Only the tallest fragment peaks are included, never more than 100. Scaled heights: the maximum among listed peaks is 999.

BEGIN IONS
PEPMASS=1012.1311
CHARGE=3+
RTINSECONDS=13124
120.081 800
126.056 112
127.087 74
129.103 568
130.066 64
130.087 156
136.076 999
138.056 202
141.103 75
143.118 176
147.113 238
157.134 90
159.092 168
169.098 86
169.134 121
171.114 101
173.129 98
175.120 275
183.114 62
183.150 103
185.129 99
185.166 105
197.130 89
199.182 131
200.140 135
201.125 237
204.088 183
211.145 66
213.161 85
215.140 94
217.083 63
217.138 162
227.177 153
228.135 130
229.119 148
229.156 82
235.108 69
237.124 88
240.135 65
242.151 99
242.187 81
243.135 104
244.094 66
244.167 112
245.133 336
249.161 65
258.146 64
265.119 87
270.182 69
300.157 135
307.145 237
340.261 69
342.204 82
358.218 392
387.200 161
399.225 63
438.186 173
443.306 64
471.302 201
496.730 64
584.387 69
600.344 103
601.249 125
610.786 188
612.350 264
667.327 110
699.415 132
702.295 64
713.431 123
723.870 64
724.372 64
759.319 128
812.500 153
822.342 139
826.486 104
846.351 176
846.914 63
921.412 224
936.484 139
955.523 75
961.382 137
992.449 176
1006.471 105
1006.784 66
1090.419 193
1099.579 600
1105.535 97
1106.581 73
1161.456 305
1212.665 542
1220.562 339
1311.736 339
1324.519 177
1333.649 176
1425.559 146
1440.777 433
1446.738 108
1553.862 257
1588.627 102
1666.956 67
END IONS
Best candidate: TTHDFGYVALDILYTYAEDSGTYMC(cam)K (0.99)
Modified residues: carbamidomethylation on C25
Chemical formula: C136H196N30O45S2
Monoisotopic mass: 3033.3412 Da
Precursor mass error: +10.0 ppm
Explained intensity: 42%
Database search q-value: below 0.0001
Stretches of unproven order: T1-Y7
Ion assignments: Imm-Y at 136.076; Imm-F at 120.081; y(1)-H2O at 129.103; b(11) at 1220.562; y(10) at 1161.456; y(1) at 147.113; y(2) at 307.145; b(8) at 921.412; y(9) at 1090.419; b(11)^2+ at 610.786; y(11) at 1324.519; y(7) at 846.351; b(9) at 992.449; b(12) at 1333.649; y(3) at 438.186; y(1)-NH3 at 130.087; y(12) at 1425.559; b(7) at 822.342; y(8) at 961.382; internal-ALD at 300.157; y(6) at 759.319; y(4) at 601.249; b(12)^2+ at 667.327; b(13) at 1446.738; y(13) at 1588.627; b(10) at 1105.535; internal-LDI at 342.204; b(13)^2+ iso1 at 724.372; b(13)^2+ at 723.870; y(5) at 702.295; b(9)^2+ at 496.730; b(15)-H2O^2+ at 846.914; internal-VALD at 399.225

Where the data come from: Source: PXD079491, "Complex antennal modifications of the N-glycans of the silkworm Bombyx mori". The material is from Bombyx mori. The study characterises the N-glycome and N-glycoproteome of the silkworm Bombyx mori larvae and pupae, including virus-susceptible and virus-resistant strains, and finds glucuronylated and phosphorylcholine-modified glycans. The deposited run is a HILIC-enriched tryptic glycopeptide sample used to identify which proteins carry these glycans. Silkworm proteins, HILIC-enriched and trypsin-digested in solution (or gel bands in-gel digested), run on an Ultimate 3000 nano-HPLC with PepMap precolumn and a Q Exactive HF by LC-MS/MS. Sample conditions: extract: HILIC glycopeptide enrichment, trypsin in-solution digest. Protease for the digest: trypsin. Run on Q Exactive HF, fragmented with HCD.